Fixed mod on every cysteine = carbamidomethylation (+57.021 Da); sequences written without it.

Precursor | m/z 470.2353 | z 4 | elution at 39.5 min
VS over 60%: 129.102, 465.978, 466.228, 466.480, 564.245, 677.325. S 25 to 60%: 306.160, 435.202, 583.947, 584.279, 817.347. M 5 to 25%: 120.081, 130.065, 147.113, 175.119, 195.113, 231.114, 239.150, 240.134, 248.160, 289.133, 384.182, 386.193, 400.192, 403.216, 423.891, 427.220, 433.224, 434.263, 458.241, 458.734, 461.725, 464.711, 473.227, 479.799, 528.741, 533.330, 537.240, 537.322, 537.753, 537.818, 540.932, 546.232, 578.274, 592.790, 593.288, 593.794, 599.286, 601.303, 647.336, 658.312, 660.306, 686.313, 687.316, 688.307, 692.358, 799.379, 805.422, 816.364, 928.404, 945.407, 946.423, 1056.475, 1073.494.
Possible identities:
1) KEERSWEQKLEEMR (prob. 99%)
Molecular formula: C79H128N24O27S; Monoisotopic mass: 1876.9101 Da; Error: +1.0 ppm; Intensity explained: 64%; Protein: Hsp90 co-chaperone Cdc37 (CDC37, Q16543); Location: 93-106
Assignments:
y1	175.119
y2	306.160
y3	435.202
y4	564.245
y5	677.325
y6	805.422
y6^2+	403.216
y12^3+	540.932
y13^3+	583.947
b7^2+	473.227
b8	1073.494
b9^2+	601.303
y2-NH3	289.133
y4-H2O	546.232
y5-NH3	660.306
y7-H2O^2+	458.241
y7-NH3^2+	458.734
b2-H2O	240.134
b6-NH3	799.379
b6-NH3^2+	400.192
b7-NH3^2+	464.711
b8-NH3	1056.475
b8-NH3^2+	528.741
b9-NH3^2+	592.790
precursor-NH3^4+	465.978
precursor-NH3^4+ iso1	466.228
precursor-NH3^4+ iso2	466.480
y13^3+ iso1	584.279
b9-NH3^2+ iso1	593.288

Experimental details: Organism(s): Homo sapiens. The digest was prepared with trypsin. Ions fragmented via HCD.